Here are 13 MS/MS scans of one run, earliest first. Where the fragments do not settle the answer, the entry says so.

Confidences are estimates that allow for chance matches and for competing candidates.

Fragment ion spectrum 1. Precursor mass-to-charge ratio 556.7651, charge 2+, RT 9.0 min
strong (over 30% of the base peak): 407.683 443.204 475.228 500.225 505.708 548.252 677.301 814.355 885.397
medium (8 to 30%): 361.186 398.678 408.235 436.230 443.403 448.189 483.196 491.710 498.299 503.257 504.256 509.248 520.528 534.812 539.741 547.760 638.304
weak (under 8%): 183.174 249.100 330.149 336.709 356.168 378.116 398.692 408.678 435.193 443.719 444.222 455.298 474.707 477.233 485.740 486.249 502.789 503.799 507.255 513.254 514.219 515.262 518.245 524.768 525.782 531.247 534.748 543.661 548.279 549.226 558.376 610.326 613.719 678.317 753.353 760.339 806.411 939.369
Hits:
  LNAHW[+15.9949]NGER (0.90)
Modifications: oxidation on W5; Matched intensity: 61%; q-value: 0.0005
Marked peaks:
y5-H2O²⁺: 330.149
y3: 361.186
y6-H2O²⁺: 398.678
y6²⁺: 407.683
a4: 408.235
b4: 436.230
y7²⁺: 443.204
y4: 475.228
y8-NH3²⁺: 491.710
y8²⁺: 500.225
parent-H2O²⁺: 547.760
parent-NH3²⁺: 548.252
b5: 638.304
y5: 677.301
y6: 814.355
y7: 885.397

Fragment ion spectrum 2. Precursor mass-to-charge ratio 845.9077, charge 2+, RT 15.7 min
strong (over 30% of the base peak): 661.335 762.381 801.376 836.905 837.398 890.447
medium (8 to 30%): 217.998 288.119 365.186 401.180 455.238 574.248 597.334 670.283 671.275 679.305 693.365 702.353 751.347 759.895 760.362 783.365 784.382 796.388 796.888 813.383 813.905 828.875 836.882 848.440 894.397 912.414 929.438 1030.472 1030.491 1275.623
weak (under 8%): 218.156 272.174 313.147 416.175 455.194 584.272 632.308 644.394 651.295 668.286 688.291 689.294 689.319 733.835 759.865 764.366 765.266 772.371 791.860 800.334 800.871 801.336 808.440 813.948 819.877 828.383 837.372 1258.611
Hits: none found

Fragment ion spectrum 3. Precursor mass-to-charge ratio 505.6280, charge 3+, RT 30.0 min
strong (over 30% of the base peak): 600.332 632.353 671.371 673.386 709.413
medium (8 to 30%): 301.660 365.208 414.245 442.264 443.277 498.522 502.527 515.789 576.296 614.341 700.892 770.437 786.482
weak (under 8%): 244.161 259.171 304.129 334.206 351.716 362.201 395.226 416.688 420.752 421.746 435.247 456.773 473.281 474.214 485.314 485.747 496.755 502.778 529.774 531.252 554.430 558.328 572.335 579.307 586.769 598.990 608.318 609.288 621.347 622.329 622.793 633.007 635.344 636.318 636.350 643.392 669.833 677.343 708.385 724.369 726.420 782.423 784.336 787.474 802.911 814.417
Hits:
  PPRPPSPISTIQPK (0.99)
Modifications: none; Matched intensity: 43%; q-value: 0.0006
Marked peaks:
y2: 244.161
b7²⁺: 365.208
b8²⁺: 421.746
y8²⁺: 442.264
y13³⁺: 473.281
y4: 485.314
b10²⁺: 515.789
b11²⁺: 572.335
b6-H2O: 614.341
b6: 632.353
b12²⁺: 636.350
y6: 673.386
y13-NH3²⁺: 700.892
y13²⁺: 709.413
y7: 786.482

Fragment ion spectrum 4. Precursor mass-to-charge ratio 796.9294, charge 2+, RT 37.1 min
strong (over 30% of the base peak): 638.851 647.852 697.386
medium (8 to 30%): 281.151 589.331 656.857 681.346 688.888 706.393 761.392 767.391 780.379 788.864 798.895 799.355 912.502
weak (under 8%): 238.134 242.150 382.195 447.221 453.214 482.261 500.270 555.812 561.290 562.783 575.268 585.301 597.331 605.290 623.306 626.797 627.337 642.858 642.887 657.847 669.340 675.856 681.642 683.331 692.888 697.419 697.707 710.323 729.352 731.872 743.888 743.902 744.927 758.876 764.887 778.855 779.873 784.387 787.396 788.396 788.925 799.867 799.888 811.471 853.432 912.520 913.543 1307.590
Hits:
  ILNEKVNTPTTTVY (0.99)
Modifications: none; Matched intensity: 46%; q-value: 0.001; Termini: one end was not made by the enzyme
Marked peaks:
y2: 281.151
y3: 382.195
internal PTTTV: 500.270
b10²⁺: 555.812
b11-H2O²⁺: 597.331
b12-H2O²⁺: 647.852
b12²⁺: 656.857
y6: 681.346
b13-H2O²⁺: 697.386
b6: 697.419
b13²⁺: 706.393
y13-NH3²⁺: 731.872
b7: 811.471
b8: 912.520

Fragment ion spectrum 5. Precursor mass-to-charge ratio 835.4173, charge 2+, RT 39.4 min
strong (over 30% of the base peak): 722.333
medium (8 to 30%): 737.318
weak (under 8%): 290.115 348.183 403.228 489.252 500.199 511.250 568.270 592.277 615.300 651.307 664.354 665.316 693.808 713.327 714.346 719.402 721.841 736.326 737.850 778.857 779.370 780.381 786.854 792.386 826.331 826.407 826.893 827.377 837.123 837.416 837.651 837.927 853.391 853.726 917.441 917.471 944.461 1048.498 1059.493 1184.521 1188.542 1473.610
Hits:
  IIPSAEDPSQ[+0.9840]DIVER (0.40)
Marked peaks:
y3: 403.228
internal PSAED: 500.199
y13-H2O²⁺: 713.327
y13²⁺: 722.333
parent-H2O²⁺: 826.407
parent-NH3²⁺: 826.893
y8: 944.461
y9: 1059.493
y10: 1188.542

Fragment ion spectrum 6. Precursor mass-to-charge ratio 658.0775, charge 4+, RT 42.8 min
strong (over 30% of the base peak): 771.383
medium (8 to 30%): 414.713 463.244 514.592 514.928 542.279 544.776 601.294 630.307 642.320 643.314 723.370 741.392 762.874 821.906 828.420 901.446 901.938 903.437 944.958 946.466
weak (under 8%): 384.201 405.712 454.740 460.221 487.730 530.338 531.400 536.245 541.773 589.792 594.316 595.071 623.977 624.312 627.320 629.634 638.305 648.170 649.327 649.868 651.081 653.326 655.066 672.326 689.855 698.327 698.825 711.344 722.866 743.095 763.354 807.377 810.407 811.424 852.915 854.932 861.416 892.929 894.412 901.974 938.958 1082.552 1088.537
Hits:
  SKGGPGSAVSPYPTFNPSSDVEALHK (0.90)
Modifications: none; Matched intensity: 63%; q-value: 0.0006; Termini: one end was not made by the enzyme
Marked peaks:
b10-H2O²⁺: 405.712
b10²⁺: 414.713
internal PTFN: 460.221
b11²⁺: 463.244
y14³⁺: 514.592
y14³⁺ iso1: 514.928
y10²⁺: 541.773
b12²⁺: 544.776
y11-H2O²⁺: 589.792
y16³⁺: 601.294
b8-H2O: 624.312
y17³⁺: 630.307
b8: 642.320
y12²⁺: 672.326
y13²⁺: 722.866
b9-H2O: 723.370
b9: 741.392
y14-NH3²⁺: 762.874
y14²⁺: 771.383
b10-H2O: 810.407
y7: 811.424
b10: 828.420
y15²⁺: 852.915
y16-NH3²⁺: 892.929
y16²⁺: 901.446
y17²⁺: 944.958
y10: 1082.552
b12: 1088.537

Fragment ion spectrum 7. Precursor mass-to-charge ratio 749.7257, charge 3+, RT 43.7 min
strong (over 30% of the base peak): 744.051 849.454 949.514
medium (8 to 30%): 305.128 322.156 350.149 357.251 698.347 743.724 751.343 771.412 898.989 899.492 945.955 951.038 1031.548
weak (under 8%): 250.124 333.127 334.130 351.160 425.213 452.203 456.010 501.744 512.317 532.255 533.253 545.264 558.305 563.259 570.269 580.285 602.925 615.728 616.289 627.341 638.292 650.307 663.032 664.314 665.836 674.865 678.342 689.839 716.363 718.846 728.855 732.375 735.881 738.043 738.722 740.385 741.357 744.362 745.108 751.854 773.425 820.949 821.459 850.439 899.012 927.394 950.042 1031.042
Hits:
  WYTVGVAGNAIKKEEQ[+0.9840]DPLK (0.60)
  WYTVGVAGN[+0.9840]AIKKEEQDPLK (0.20)
Marked peaks under the best match:
a2: 322.156
b2: 350.149
y3: 357.251
b4-H2O: 532.255
y9²⁺: 558.305
y13²⁺: 735.881
parent-H2O³⁺: 743.724
parent-NH3³⁺: 744.051
y14²⁺: 771.412
y15²⁺: 820.949
y16²⁺: 849.454
y17²⁺: 898.989
y17²⁺ iso1: 899.492
b17²⁺: 945.955
y18²⁺: 949.514
y19²⁺: 1031.042

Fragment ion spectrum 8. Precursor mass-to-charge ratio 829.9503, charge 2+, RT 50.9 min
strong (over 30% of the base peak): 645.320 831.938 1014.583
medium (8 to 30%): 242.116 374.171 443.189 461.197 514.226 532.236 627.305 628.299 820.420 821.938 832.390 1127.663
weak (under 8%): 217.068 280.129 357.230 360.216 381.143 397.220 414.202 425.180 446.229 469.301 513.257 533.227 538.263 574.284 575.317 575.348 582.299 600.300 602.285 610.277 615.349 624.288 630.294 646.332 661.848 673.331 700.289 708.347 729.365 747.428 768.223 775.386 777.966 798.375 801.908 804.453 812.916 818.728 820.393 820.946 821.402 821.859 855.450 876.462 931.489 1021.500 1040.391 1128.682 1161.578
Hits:
  ASNTSALPIGEIATVSK (0.85)
Modifications: none; Matched intensity: 47%; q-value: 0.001; Termini: one end was not made by the enzyme
Marked peaks:
b4: 374.171
b5-H2O: 443.189
b5: 461.197
b6-H2O: 514.226
b6: 532.236
b7-H2O: 627.305
b7-NH3: 628.299
b7: 645.320
y7: 747.428
y8: 804.453
parent-H2O²⁺: 820.946
b9: 855.450
y10: 1014.583
y11: 1127.663

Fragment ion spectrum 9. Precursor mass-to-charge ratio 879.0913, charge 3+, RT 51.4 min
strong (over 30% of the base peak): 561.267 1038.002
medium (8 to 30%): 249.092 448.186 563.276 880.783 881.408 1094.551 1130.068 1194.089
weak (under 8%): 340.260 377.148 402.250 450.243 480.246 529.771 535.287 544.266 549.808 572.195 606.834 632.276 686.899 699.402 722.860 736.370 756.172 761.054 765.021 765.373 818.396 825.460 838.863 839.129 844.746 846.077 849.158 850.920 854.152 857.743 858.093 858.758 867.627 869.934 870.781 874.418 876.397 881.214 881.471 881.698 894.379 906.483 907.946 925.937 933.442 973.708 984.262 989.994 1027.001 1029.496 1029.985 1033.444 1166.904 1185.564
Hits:
  TM[+15.9949]QALPYNTQGN[+0.9840]SNNYLHLSVPR (0.50)
  TM[+15.9949]QALPYNTQGNSN[+0.9840]NYLHLSVPR (0.25)
  TM[+15.9949]QALPYNTQ[+0.9840]GNSNNYLHLSVPR (0.05)
Marked peaks under the best match:
b2: 249.092
b3: 377.148
y7-H2O²⁺: 402.250
b4: 448.186
y9²⁺: 549.808
b5: 561.267
y10²⁺: 606.834
y13²⁺: 736.370
y15²⁺: 850.920
y16²⁺: 907.946
y18-NH3²⁺: 1029.496
y18²⁺: 1038.002
y19²⁺: 1094.551
y20²⁺: 1130.068
y21-NH3²⁺: 1185.564
y21²⁺: 1194.089

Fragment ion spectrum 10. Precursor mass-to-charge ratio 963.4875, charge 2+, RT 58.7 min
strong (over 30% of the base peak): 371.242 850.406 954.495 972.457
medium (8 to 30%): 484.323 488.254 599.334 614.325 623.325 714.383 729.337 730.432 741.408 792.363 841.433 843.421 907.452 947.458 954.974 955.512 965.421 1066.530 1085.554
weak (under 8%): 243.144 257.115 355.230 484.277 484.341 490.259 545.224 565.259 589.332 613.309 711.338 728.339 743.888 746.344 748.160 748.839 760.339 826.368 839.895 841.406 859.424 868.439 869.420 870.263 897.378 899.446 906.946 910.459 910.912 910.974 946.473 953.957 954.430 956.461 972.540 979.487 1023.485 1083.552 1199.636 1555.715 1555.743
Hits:
  LLQEEDLIEEDDIPVR (0.99)
Modifications: none; Matched intensity: 57%; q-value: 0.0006; Termini: one end was not made by the enzyme
Marked peaks:
b3: 355.230
y3: 371.242
b4: 484.277
y4: 484.323
b5: 613.309
y6: 714.383
b6: 728.339
y14-H2O²⁺: 841.406
b7: 841.433
y7: 843.421
y14²⁺: 850.406
y15²⁺: 906.946
y15²⁺ iso1: 907.452
parent-H2O²⁺: 954.495
parent-NH3²⁺: 954.974
y8: 972.457
b9-NH3: 1066.530
b9: 1083.552
y9: 1085.554
b13: 1555.743

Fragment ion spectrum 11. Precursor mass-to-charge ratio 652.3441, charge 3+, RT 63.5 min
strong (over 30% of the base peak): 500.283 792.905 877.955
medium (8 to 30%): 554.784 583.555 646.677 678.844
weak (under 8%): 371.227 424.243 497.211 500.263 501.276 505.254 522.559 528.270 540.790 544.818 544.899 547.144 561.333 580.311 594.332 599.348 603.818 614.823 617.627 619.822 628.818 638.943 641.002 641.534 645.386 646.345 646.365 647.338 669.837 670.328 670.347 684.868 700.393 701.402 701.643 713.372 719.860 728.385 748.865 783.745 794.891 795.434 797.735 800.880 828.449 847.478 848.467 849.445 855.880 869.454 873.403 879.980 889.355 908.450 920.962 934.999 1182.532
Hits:
  SLGLTDDH[+57.0215]IVFTVPIDR (0.60)
  SLGLTDD[+57.0215]HIVFTVPIDR (0.10)
Marked peaks under the best match:
b4: 371.227
y7²⁺: 424.243
y4: 500.283
b9²⁺: 505.254
b10²⁺: 554.784
y5: 599.348
parent-H2O³⁺: 646.345
parent-NH3³⁺: 646.677
b12-H2O²⁺: 669.837
b12²⁺: 678.844
y11²⁺: 684.868
y6: 700.393
b13²⁺: 728.385
y13²⁺: 792.905
y7: 847.478
y14²⁺: 849.445
y15-NH3²⁺: 869.454
y15²⁺: 877.955

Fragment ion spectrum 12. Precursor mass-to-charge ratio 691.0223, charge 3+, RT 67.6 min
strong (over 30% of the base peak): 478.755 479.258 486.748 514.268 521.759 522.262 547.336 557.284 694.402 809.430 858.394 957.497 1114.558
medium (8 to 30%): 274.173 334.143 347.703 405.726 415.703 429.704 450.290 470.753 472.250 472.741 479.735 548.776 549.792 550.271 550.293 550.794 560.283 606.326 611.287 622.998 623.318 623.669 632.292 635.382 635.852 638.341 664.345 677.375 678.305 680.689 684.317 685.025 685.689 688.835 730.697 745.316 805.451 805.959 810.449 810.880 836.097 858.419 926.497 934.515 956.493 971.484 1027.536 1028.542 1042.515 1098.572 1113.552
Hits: unassigned

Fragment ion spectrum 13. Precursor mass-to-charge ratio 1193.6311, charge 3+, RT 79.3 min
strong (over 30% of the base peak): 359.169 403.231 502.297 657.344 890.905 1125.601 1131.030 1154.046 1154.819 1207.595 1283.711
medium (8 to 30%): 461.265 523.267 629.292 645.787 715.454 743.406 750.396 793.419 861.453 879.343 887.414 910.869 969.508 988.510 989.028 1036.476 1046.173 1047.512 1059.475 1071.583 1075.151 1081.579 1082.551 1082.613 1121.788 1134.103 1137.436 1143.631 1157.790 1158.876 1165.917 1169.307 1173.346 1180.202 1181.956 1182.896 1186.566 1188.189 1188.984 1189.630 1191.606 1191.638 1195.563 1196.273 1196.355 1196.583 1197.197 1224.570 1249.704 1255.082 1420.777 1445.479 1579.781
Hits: not identified

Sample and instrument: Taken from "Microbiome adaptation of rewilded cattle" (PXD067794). The sample derives from Bos taurus. The study examines the gut microbiome of a herd of rewilded cattle foraging on forest plants, grasses and seaweeds, using metagenomics, metaproteomics and plant DNA sequencing. Faecal samples from one collection period were analysed by metaproteomics to see which forages are digested and how microbial functions look. Sample details: material: feces; setting: rewilded free-ranging herd, forest and coastal foraging; extract: microbial cell protein, in-gel tryptic digest. Digestion was done with trypsin. The instrument in this experiment was timsTOF Pro.